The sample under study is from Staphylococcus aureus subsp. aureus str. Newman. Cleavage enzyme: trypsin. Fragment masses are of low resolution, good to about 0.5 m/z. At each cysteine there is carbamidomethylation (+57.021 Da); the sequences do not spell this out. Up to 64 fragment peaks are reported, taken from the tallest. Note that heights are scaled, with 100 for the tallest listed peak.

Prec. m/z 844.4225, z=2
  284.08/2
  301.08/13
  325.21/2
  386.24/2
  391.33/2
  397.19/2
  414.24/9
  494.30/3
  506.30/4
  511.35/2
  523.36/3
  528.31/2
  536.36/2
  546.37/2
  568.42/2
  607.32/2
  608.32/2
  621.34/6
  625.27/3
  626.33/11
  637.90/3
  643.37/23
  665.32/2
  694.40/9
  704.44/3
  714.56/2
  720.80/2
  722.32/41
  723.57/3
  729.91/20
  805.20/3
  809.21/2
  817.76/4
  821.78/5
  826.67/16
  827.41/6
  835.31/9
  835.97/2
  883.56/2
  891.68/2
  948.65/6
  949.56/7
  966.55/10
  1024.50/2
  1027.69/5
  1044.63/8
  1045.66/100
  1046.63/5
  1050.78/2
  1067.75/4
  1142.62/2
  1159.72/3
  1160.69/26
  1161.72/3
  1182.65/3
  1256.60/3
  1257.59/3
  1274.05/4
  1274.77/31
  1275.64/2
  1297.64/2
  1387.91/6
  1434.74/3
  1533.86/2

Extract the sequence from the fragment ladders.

The uncharged mass of the precursor at m/z 844.4225 (2+) is 1686.830 Da.

We read the y series from the C-terminus, starting from water plus a proton (19.018):
y ion 391.33: +372.31 = possibly W + W
y ion 506.30: +114.97 = D
y ion 621.34: +115.04 = D
y ion 722.32: +100.98 = T
y ion 1045.66: +323.34 = maybe C(+57.02) + Y, or H + W; order not shown
y ion 1160.69: +115.03 = D
y ion 1274.77: +114.08 = N
y ion 1387.91: +113.14 = L/I
From the final y ion to the full peptide (MH+): 299.93 = maybe H + Y, or N + W; order not shown

b-ion series, N-terminus onward, starting at 1.007 (a proton):
b ion 301.08: +300.07 = maybe H + Y, or N + W; order not shown
b ion 414.24: +113.16 = L/I
b ion 528.31: +114.07 = N
b ion 643.37: +115.06 = D
b ion 966.55: +323.18 = maybe C(+57.02) + Y, or H + W; order not shown
b ion 1067.75: +101.20 = T
b ion 1182.65: +114.90 = D
b ion 1297.64: +114.99 = D
b ion 1434.74: +137.10 = H
b ion 1533.86: +99.12 = V
Delta (MH+ - H2O - last b): 135.97 = a gap that this step does not resolve

Together the steps give (300.07 Da)LND(323.18 Da)TDDHV(135.97 Da), with each open stretch written as its mass. L stands for leucine or isoleucine, which have the same mass.

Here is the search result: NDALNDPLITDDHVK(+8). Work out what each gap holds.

NDA accounts for the 300.07 gap (calc. 300.107).
PLI accounts for the 323.18 gap (calc. 323.221).
K(+8) accounts for the 135.97 gap (calc. 136.109).
Total: 1686.830 Da calculated, 1686.830 Da from the precursor.

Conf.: very strong, 99%
Assignments: y3 (391.33) | y4 (506.30) | y5 (621.34) | y6 (722.32) | y9 (1045.66) | y9²⁺ (523.36) | y10 (1160.69) | y11 (1274.77) | y11²⁺ (637.90) | y12 (1387.91) | y12²⁺ (694.40) | y13²⁺ (729.91) | b3 (301.08) | b4 (414.24) | b5 (528.31) | b6 (643.37) | b9 (966.55) | b10 (1067.75) | b11 (1182.65) | b12 (1297.64) | b13 (1434.74) | b14 (1533.86) | y6-H2O (704.44) | y9-H2O (1027.69) | y10-H2O (1142.62) | b6-H2O (625.27) | b6-NH3 (626.33) | b9-NH3 (949.56) | prec-H2O²⁺ (835.31) | y9+i (1046.63) | y10+i (1161.72) | y11+i (1275.64)